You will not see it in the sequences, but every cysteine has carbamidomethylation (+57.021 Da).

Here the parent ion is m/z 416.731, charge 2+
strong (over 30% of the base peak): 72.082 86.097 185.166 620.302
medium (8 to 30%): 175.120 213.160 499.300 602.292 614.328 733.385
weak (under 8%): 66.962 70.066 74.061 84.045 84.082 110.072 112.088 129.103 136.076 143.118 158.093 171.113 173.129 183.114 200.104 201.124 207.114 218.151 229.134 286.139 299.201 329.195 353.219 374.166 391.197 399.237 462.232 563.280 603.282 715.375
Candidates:
* VIGTASER, high
Elemental formula: C34H61N11O13
Intensity explained: 81%
Backbone bonds with an ion: 6 of 7
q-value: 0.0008
Observed mass: 831.447 Da
Assigned peaks:
* 72.082 = imm V
* 74.061 = imm T
* 84.045 = imm E-H2O
* 86.097 = imm L/I
* 112.088 = imm R-NH3
* 143.118 = IG-CO internal
* 158.093 = y1-NH3
* 171.113 = IG internal
* 175.120 = y1
* 185.166 = a2
* 213.160 = b2
* 353.219 = b4-H2O
* 374.166 = y3-NH3
* 391.197 = y3
* 462.232 = y4
* 563.280 = y5
* 602.292 = y6-H2O
* 603.282 = y6-NH3
* 620.302 = y6
* 715.375 = y7-H2O
* 733.385 = y7

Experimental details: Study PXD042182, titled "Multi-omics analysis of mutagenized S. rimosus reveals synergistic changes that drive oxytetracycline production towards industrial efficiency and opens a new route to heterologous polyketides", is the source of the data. Organism(s): Streptomyces rimosus subsp. rimosus. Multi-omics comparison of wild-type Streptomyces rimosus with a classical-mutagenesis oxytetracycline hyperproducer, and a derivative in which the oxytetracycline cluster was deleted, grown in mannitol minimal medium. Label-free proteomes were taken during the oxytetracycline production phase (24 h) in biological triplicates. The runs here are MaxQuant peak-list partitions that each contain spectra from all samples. Recorded for this sample: material: cells. The protein sample was treated with trypsin for digestion. The instrument was Q Exactive HF. Fragment peaks have been charge-reduced to 1+ wherever their charge could be determined.